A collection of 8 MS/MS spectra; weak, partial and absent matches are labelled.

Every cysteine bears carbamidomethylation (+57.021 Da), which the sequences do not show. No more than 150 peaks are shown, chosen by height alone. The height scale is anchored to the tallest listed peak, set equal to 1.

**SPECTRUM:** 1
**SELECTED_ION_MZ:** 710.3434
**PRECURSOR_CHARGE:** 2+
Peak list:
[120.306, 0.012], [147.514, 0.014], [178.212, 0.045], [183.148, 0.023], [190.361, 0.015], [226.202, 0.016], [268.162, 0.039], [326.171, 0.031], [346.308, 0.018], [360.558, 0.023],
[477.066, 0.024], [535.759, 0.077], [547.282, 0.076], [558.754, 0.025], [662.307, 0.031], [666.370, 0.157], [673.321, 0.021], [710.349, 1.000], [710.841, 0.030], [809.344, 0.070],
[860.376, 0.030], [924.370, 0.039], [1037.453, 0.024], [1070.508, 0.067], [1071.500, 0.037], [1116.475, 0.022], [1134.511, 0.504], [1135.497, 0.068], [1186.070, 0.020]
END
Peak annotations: 268.16 [b3-H2O], 326.17 [PID internal], 547.28 [y4], 558.75 [y9-H2O++], 662.31 [y5], 809.34 [y6], 860.38 [y7-CH4SO], 924.37 [y7], 1037.45 [y8], 1070.51 [y9-CH4SO], 1134.51 [y9]
Top candidate: VSVPIDM(ox)N(deam)DREK, 0.98
Formula: C58H98N16O23S; Share of listed intensity explained: 37%; Measured neutral mass: 1418.672 Da

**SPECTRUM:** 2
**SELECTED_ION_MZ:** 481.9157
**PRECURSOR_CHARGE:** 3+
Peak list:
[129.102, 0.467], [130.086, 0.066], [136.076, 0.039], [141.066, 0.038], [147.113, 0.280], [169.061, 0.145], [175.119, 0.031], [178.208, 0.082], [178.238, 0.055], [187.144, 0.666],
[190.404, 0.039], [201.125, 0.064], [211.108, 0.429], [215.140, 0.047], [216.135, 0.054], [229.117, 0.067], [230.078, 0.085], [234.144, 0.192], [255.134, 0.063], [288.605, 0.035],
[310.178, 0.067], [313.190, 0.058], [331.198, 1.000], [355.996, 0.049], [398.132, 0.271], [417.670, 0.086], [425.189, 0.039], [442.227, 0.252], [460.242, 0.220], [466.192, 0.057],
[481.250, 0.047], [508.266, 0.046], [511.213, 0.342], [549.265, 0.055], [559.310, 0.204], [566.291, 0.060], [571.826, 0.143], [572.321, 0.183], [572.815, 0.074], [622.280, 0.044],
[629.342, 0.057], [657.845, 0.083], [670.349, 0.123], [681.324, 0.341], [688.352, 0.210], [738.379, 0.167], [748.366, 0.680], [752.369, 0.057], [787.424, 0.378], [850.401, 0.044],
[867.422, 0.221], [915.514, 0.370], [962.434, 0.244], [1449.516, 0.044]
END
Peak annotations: 129.10 [y1-H2O], 130.09 [y1-NH3], 147.11 [y1], 169.06 [b2-H2O], 201.13 [VE-CO internal], 211.11 [VE-H2O internal], 216.14 [y2-H2O], 229.12 [VE internal], 230.08 [N(deam)N internal], 234.14 [y2], 313.19 [y3-H2O], 331.20 [y3], 398.13 [b4-H2O], 442.23 [y4-H2O], 460.24 [y4], 511.21 [b5-H2O], 559.31 [y5], 571.83 [y10++], 629.34 [y11++], 657.85 [y12++], 670.35 [y6-H2O], 688.35 [y6], 738.38 [b7-H2O], 787.42 [y7], 867.42 [b8-H2O], 915.51 [y8]
Top candidate: EGN(deam)NIKVEVEPSK, 0.80 / EGNN(deam)IKVEVEPSK, 0.20
Too few site-determining ions to place the modification firmly.
Measured neutral mass: 1442.725 Da

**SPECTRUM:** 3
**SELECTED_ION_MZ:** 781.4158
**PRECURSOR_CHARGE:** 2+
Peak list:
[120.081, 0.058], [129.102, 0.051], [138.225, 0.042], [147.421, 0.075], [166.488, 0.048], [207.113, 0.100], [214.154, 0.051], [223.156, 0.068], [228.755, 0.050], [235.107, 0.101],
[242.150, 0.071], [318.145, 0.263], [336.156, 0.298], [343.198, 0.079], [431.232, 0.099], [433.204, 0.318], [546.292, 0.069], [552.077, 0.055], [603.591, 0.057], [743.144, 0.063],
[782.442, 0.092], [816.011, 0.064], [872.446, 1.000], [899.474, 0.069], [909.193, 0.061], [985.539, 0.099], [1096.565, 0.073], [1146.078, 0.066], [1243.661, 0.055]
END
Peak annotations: 120.08 [Imm-F], 129.10 [y1-H2O], 207.11 [a2], 214.15 [IQ-CO internal], 235.11 [b2], 242.15 [IQ internal], 318.15 [b3-H2O], 336.16 [b3], 343.20 [TIQ internal], 431.23 [b4-H2O], 433.20 [y4], 546.29 [y5], 872.45 [y9], 985.54 [y10], 1096.57 [y11-NH3]
Top candidate: SFTIQIPASALN(deam)GNK, 0.60 / SFTIQIPASALNGN(deam)K, 0.30
Too few site-determining ions to place the modification firmly.
Measured neutral mass: 1560.817 Da

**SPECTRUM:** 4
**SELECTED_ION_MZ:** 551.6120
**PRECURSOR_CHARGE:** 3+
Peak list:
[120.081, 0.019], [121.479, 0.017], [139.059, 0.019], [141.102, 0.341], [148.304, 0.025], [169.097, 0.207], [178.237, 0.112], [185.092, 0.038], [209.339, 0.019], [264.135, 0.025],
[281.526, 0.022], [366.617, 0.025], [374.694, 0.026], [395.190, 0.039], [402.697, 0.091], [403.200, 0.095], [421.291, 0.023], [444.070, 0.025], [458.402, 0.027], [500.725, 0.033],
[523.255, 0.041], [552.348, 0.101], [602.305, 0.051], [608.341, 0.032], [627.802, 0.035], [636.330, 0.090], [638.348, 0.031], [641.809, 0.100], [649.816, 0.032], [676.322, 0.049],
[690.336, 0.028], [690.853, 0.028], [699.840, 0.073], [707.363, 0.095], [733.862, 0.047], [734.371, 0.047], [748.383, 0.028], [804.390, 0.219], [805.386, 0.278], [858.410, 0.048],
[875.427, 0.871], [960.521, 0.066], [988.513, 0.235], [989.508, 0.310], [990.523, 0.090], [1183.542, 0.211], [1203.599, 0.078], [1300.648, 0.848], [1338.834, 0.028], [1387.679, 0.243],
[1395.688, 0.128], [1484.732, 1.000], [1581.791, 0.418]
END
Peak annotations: 141.10 [a2], 169.10 [b2], 185.09 [PS internal], 395.19 [PPAE internal], 523.26 [PPAEGA internal], 804.39 [b9], 875.43 [b10], 960.52 [a11], 988.51 [b11], 1203.60 [y12], 1300.65 [y13], 1387.68 [y14], 1484.73 [y15], 1581.79 [y16]
Top candidate: APPSPPAEGALLPDVIA plus a calcium ion in place of two protons (+37.947 Da), site not determined, 0.90
Measured neutral mass: 1651.814 Da

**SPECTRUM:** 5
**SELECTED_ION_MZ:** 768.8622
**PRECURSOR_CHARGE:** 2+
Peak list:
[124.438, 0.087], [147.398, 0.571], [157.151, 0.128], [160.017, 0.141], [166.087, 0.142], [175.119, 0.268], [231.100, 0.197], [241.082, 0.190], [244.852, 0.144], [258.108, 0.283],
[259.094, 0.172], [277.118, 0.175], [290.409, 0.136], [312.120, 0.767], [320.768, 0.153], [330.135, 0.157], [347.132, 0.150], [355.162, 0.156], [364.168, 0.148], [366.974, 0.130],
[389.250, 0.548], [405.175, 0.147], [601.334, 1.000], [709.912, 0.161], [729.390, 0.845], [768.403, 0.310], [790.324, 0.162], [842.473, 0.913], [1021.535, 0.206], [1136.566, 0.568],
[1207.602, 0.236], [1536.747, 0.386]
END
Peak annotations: nothing assigned
Top candidate: none found
Measured neutral mass: 1535.710 Da

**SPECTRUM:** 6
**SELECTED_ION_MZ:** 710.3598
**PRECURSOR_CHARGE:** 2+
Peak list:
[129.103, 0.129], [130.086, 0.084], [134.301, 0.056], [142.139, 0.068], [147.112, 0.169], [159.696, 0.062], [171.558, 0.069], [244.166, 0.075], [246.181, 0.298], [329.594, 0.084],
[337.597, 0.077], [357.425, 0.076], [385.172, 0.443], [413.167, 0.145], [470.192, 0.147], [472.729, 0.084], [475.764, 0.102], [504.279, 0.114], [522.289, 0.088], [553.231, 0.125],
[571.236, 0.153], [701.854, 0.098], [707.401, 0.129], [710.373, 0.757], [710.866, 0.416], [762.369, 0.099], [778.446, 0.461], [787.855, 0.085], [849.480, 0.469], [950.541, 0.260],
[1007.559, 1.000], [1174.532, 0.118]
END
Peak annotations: 129.10 [y1-H2O], 130.09 [y1-NH3], 147.11 [y1], 246.18 [y2], 385.17 [a4], 413.17 [b4], 470.19 [b5], 475.76 [y9++], 504.28 [y10++], 522.29 [y4], 553.23 [b6-H2O], 571.24 [b6], 701.85 [p-NH3++], 707.40 [y6], 778.45 [y7], 849.48 [y8], 950.54 [y9], 1007.56 [y10], 1174.53 [b12]
Top candidate: (pyro)-ESDVGTAAGKFEVK, 0.75
Measured neutral mass: 1418.705 Da

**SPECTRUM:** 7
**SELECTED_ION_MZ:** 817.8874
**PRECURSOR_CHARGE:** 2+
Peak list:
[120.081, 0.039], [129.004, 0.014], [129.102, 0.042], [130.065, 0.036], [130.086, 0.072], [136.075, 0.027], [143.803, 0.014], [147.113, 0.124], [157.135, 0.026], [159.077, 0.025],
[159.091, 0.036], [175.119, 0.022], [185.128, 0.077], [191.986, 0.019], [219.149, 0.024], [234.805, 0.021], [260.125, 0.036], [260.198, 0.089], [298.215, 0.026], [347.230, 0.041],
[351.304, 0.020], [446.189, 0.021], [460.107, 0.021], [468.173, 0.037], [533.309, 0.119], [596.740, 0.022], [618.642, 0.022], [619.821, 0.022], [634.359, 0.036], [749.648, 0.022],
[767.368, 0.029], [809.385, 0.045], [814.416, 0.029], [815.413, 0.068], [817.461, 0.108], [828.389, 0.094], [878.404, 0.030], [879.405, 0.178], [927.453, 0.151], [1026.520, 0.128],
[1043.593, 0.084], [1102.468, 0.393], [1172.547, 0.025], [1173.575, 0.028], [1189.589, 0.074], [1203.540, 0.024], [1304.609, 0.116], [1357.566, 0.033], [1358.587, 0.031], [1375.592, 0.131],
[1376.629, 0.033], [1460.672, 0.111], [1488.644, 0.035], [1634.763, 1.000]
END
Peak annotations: 129.10 [y1-H2O], 130.09 [y1-NH3], 136.08 [Imm-Y], 147.11 [y1], 159.08 [b2], 159.09 [Imm-W], 260.13 [b3], 260.20 [y2], 347.23 [y3], 446.19 [b5], 533.31 [y4], 767.37 [y14++], 809.39 [p-NH3++], 828.39 [y7], 927.45 [y8], 1026.52 [y9], 1102.47 [b11], 1189.59 [y10], 1304.61 [y11], 1357.57 [b13-H2O], 1375.59 [b13], 1634.76 [p]
Top candidate: TGTADYVVTGDWSLK, carrying a sodium ion in place of a proton (+21.982 Da) at an undetermined site, 0.90
Measured neutral mass: 1633.760 Da

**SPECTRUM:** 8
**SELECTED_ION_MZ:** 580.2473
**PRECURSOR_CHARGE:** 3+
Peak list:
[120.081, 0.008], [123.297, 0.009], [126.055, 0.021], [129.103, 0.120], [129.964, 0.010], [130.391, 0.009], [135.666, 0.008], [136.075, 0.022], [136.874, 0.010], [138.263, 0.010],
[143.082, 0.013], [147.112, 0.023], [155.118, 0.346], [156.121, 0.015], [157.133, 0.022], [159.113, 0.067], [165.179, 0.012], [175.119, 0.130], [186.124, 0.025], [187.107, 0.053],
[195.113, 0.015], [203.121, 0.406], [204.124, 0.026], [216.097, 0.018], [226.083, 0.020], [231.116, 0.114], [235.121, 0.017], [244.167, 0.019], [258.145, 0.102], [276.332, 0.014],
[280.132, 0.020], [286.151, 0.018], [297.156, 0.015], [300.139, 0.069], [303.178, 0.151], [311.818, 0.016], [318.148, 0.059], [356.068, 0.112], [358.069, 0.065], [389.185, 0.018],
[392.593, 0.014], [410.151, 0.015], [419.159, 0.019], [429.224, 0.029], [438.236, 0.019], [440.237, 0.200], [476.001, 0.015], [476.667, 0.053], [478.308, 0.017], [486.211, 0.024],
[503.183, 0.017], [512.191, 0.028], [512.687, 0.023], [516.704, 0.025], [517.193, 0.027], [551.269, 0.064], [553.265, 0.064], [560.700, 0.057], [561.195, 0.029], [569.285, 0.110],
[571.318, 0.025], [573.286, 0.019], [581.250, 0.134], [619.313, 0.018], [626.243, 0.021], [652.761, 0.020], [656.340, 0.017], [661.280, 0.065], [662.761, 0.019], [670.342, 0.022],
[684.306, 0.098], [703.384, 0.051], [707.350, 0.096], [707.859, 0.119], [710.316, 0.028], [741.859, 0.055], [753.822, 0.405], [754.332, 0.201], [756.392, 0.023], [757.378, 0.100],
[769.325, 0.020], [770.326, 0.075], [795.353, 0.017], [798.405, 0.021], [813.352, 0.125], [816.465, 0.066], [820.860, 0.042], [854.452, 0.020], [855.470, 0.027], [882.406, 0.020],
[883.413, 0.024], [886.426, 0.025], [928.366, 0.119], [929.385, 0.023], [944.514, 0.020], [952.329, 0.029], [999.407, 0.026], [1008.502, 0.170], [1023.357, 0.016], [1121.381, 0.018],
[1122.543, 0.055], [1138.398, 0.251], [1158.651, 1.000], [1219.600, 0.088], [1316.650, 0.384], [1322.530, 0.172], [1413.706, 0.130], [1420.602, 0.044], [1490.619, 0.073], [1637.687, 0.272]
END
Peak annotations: 175.12 [y1], 203.12 [a2], 204.12 [a2 isotope], 231.12 [b2], 258.15 [SVA internal], 286.15 [y2-NH3], 300.14 [b3-H2O], 303.18 [y2], 318.15 [b3], 389.19 [MSVA internal], 440.24 [y3], 476.67 [y7++], 503.18 [y8-H2O++], 512.19 [y8++], 551.27 [y4-H2O], 560.70 [y9-H2O++], 569.29 [y4], 626.24 [y10++], 652.76 [y11-H2O++], 684.31 [y5], 813.35 [y6], 952.33 [y7], 1023.36 [y8], 1121.38 [y9-NH3], 1138.40 [y9], 1322.53 [y11], 1490.62 [y13-H2O]
Top candidate: VMSVAIDADEDEHQR + an aluminium ion in place of three protons (+23.958 Da) (site open), 0.90
Measured neutral mass: 1737.720 Da

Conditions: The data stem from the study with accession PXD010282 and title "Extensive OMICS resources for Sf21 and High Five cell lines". Species listed for the study: Spodoptera frugiperda and Trichoplusia ni. The enzyme used for digestion was trypsin. Charge deconvolution was applied to those fragments whose charge was readable.